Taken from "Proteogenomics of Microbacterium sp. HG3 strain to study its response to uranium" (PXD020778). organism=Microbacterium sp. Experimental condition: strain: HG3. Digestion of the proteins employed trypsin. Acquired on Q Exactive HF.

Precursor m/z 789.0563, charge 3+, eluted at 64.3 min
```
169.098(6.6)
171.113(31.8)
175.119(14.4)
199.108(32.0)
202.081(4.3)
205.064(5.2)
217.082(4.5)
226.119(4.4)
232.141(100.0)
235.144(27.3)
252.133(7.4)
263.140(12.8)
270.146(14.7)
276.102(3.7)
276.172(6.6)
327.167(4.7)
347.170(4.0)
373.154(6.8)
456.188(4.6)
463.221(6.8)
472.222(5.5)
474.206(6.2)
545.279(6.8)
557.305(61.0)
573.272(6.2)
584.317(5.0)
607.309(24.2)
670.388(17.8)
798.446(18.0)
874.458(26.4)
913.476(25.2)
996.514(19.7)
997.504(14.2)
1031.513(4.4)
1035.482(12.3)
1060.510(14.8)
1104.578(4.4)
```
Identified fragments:
- 175.119: y1
- 232.141: y2
- 347.170: y3
- 557.305: y5
- 670.388: y6
- 798.446: y7
- 913.476: y8
- 1060.510: y9
- 199.108: b2
- 270.146: b3
- 327.167: b4
- 474.206: b5
- 573.272: b6
- 996.514: y9-CH4SO
- 252.133: b3-H2O
- 456.188: b5-H2O
- 171.113: a2
- 545.279: a6
- 169.098: internal-PA
- 205.064: internal-GM[Oxidation]
- 226.119: internal-PAG
- 276.102: internal-AGM[Oxidation]
- 276.172: internal-FK
- 373.154: internal-PAGM[Oxidation]
- 472.222: internal-PAGM[Oxidation]V
Candidate: TPAGM[Oxidation]VLATGDFKM[Oxidation]DQLPLDGR (0.99)
Modifications: oxidation on M5 and oxidation on M14 | Monoisotopic mass: 2364.1454 Da | Precursor mass error: +0.7 ppm | Intensity explained: 75% | Observed mass: 2364.147 Da